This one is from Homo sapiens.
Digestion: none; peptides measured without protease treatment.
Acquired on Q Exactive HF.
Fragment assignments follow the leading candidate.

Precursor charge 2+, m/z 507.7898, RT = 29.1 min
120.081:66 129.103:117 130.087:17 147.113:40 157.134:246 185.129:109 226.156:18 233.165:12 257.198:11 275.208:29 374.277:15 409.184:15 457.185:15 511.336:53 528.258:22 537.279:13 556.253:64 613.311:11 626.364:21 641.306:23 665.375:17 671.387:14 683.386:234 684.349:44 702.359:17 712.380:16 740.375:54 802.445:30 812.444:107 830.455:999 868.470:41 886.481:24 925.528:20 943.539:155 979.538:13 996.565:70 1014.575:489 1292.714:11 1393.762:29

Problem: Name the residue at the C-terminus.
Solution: Lysine (K)

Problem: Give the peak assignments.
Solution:
- 120.08: imm. F
- 129.10: y1-H2O
- 130.09: y1-NH3
- 147.11: y1
- 157.13: a2
- 185.13: b2
- 257.20: y2-H2O
- 275.21: y2
- 374.28: y3
- 409.18: int(GDHV)
- 457.19: int(FGDH)
- 511.34: y4
- 613.31: a6
- 626.36: y5
- 641.31: b6
- 665.38: y6-H2O
- 683.39: y6
- 712.38: a7
- 740.38: b7
- 812.44: y7-H2O
- 830.46: y7
- 868.47: b8
- 925.53: y8-H2O
- 943.54: y8
- 1014.58: precursor

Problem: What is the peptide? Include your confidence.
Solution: ALFGDHVKK (very strong)

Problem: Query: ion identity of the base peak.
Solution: m/z 830.455 = y7; the last 7 residues (FGDHVKK), charge 1+.